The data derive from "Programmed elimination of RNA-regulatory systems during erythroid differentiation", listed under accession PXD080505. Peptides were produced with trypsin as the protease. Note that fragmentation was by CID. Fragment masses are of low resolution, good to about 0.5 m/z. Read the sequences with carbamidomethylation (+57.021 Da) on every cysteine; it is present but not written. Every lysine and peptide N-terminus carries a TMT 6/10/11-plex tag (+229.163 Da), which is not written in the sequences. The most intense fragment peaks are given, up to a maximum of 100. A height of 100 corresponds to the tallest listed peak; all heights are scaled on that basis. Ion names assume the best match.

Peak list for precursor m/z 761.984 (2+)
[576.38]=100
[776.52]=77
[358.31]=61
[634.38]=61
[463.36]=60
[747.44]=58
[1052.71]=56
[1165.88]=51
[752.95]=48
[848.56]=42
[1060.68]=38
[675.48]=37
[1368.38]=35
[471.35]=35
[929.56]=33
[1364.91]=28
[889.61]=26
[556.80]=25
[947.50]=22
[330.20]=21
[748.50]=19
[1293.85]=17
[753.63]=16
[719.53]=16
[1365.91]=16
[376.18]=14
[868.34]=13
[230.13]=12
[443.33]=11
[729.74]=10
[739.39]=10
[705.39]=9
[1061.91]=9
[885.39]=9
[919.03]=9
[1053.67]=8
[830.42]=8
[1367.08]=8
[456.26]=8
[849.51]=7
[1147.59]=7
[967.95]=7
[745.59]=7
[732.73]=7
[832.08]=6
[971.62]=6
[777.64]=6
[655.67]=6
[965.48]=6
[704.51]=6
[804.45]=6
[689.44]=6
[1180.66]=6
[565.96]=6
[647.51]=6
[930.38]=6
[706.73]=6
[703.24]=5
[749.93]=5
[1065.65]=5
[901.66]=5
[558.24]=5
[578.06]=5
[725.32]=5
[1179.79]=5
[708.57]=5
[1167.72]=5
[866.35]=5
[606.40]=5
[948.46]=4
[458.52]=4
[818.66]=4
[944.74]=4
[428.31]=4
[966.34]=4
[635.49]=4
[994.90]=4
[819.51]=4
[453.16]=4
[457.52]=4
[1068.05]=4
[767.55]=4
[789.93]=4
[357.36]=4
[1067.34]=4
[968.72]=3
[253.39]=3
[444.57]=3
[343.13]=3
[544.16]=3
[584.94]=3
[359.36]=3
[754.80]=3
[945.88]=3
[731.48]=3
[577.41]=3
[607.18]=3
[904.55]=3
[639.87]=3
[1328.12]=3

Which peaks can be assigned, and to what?
576.38 = y3, 776.52 = y5, 358.31 = b1 or y1-H2O, 634.38 = b3, 463.36 = y2, 747.44 = b4, 1052.71 = y7, 1165.88 = y8, 752.95 = p-H2O 2+, 848.56 = b5, 1060.68 = b7, 675.48 = y4, 471.35 = b2, 929.56 = b6-H2O, 889.61 = y6, 947.50 = b6, 330.20 = a1, 748.50 = b4 13C, 719.53 = a4, 376.18 = y1, 443.33 = a2, 1053.67 = y7 13C, 830.42 = b5-H2O, 849.51 = b5 13C, 777.64 = y5 13C, 930.38 = b6-H2O 13C, 606.40 = a3, 948.46 = b6 13C, 635.49 = b3 13C, 577.41 = y3 13C

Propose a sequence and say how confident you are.
QLYLTVLSK
Confidence: 0.99

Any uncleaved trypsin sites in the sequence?
No missed sites.

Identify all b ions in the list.
b2, b3, b4, b5, b6 and b7.

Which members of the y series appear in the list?
y1, y2, y3, y4, y5, y6, y7 and y8.